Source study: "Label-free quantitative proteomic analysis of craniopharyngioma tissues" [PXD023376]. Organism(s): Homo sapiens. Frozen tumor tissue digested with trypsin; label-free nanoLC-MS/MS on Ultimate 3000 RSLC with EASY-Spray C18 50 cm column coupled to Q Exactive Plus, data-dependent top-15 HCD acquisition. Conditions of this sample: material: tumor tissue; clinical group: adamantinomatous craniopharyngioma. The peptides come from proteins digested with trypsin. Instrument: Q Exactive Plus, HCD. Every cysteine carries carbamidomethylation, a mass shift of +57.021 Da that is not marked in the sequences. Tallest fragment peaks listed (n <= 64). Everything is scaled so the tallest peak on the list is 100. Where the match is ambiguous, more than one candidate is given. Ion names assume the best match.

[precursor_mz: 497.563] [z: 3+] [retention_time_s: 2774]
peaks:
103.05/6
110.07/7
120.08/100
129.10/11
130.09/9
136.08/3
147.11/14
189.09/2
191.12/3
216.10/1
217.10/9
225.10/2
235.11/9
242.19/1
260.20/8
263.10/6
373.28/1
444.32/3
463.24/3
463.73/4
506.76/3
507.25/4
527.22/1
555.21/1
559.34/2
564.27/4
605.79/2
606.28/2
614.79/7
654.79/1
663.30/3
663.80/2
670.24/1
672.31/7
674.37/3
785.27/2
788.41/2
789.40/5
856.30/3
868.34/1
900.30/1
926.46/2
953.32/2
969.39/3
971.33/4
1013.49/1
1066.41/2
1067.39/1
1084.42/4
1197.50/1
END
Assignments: Imm-H (110.07), Imm-F (120.08), y1-H2O (129.10), y1-NH3 (130.09), y1 (147.11), int. TN (216.10), int. SH (225.10), a2 (235.11), y2-H2O (242.19), y2 (260.20), b2 (263.10), y3 (373.28), y4 (444.32), y8^2+ (463.73), y9^2+ (507.25), y5 (559.34), y10^2+ (564.27), y11-H2O^2+ (605.79), y11-NH3^2+ (606.28), y11^2+ (614.79), y12-H2O^2+ (663.30), y12^2+ (672.31), y6 (674.37), y7 (789.40), y8 (926.46), y9 (1013.49)
ID: FDTNSHN[+0.9840]DDALLK, 95%
Mods: deamidation on N7 | Molecular formula: C63H95N17O25 | Protein's organism: Homo sapiens | Measured neutral mass: 1489.667 Da | Stretches of unproven order: none